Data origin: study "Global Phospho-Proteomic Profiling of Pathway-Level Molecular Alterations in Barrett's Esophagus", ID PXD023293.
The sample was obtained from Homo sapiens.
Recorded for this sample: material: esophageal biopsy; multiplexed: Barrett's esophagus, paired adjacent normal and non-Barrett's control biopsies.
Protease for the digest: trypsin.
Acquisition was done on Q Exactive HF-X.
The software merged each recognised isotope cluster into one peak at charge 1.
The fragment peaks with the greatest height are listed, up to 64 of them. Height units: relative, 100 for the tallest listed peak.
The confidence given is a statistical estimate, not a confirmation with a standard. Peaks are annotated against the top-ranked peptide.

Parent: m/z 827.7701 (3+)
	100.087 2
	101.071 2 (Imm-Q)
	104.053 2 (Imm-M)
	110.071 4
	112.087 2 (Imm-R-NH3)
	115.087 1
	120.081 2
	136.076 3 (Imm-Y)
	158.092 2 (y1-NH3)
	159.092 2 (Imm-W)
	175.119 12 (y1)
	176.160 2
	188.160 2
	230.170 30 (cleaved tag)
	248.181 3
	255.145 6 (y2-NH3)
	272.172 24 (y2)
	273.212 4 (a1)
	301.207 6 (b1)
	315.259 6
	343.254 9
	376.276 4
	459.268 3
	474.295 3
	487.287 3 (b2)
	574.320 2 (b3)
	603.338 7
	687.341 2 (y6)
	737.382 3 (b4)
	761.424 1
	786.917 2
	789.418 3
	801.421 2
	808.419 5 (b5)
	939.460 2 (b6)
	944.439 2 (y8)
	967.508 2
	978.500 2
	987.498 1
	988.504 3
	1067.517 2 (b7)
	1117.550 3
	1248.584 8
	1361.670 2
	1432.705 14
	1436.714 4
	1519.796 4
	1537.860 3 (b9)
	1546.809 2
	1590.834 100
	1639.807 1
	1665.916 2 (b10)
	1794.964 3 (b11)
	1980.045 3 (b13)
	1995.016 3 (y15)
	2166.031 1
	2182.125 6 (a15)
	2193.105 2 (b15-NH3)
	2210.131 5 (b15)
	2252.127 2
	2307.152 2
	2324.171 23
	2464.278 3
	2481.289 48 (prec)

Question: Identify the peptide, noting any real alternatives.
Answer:
- [TMT6plex]-AWSYAMQLK[TMT6plex]QEANTEPR 99%

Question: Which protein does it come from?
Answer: Signal recognition particle subunit SRP68 (SRP68, Q9UHB9), residues 134 to 150.